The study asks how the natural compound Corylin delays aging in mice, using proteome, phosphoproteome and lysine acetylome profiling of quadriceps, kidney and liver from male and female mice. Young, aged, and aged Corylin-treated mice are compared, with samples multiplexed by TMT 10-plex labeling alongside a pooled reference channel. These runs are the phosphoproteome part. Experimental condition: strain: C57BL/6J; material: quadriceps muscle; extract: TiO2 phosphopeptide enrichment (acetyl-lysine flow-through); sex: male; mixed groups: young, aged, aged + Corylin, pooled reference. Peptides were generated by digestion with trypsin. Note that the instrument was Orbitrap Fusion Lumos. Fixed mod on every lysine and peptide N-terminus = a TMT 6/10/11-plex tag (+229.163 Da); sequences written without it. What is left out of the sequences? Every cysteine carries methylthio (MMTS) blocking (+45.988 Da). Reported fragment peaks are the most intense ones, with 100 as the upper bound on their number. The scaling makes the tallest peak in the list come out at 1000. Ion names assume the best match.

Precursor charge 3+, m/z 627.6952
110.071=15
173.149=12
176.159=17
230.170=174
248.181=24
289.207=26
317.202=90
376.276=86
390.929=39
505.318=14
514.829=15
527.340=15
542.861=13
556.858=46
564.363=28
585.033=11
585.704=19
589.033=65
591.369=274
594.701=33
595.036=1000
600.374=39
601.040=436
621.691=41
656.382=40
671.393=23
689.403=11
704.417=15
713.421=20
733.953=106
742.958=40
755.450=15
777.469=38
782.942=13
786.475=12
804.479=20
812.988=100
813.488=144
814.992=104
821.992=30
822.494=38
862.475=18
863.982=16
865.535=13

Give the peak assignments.
y1 +K (376.276), y2 +E (505.318), y9++ (782.942), b1 +S (317.202), b3 +PI (527.340), b4 +E (656.382), b5 +V (755.450), b6++ +K (556.858), y4-H3PO4 (671.393), y5-H3PO4++ (514.829), y6-H3PO4++ (564.363), y9-H3PO4++ (733.953), b7-H3PO4++ (591.369), b9-H3PO4++ (704.417), a1 (289.207), prec-H3PO4+++ (595.036), prec-H2O+++ (621.691), tag ion (230.170)

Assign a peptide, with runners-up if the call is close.
SPIEVKS[Phospho]PEK, 99%

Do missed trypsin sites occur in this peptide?
1 skipped, after K6.

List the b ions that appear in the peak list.
b1, b3, b4, b5 and b6.